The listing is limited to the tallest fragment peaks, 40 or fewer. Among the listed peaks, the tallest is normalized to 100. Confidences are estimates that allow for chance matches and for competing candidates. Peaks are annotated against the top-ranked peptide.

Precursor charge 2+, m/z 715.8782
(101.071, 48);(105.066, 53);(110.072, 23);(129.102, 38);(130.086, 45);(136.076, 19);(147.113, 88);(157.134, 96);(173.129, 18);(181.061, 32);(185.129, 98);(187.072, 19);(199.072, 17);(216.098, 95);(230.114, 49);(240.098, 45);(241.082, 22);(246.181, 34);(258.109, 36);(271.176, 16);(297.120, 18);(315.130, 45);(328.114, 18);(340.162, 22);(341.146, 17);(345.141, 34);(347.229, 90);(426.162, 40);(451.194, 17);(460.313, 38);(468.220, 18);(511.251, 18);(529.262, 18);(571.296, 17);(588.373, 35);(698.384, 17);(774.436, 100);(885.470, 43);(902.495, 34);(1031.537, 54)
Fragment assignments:
imm(Q): 101.07
y1-H2O: 129.10
y1-NH3: 130.09
y1: 147.11
a2: 157.13
b2: 185.13
int. GE: 187.07
int. SQ: 216.10
int. QE-CO: 230.11
int. QE-H2O: 240.10
y2: 246.18
int. QE: 258.11
int. EQG-H2O: 297.12
int. EQG: 315.13
int. SQE: 345.14
y3: 347.23
y4: 460.31
b5-H2O: 511.25
b5: 529.26
y10-H2O++: 571.30
y5: 588.37
y7: 774.44
y8-NH3: 885.47
y8: 902.50
y9: 1031.54
Suggested sequence: LASQEQGEQITVK
ID confidence: firm
Modified residues: none; Elemental formula: C60H103N17O23; Mass error: +0.4 ppm; Bonds covered: 9 of 12; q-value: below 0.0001; Order not fixed by the main ion series: L1-A2, S3-Q4, G7-E8

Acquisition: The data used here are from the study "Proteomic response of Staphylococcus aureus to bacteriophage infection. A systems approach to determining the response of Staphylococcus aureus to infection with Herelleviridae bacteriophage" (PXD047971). Species: Staphylococcus aureus. Sample conditions: strain: SA191REV (sequence type 239); material: cells; medium: LB. Peptides were produced with trypsin as the protease. Analysis was carried out on Q Exactive HF.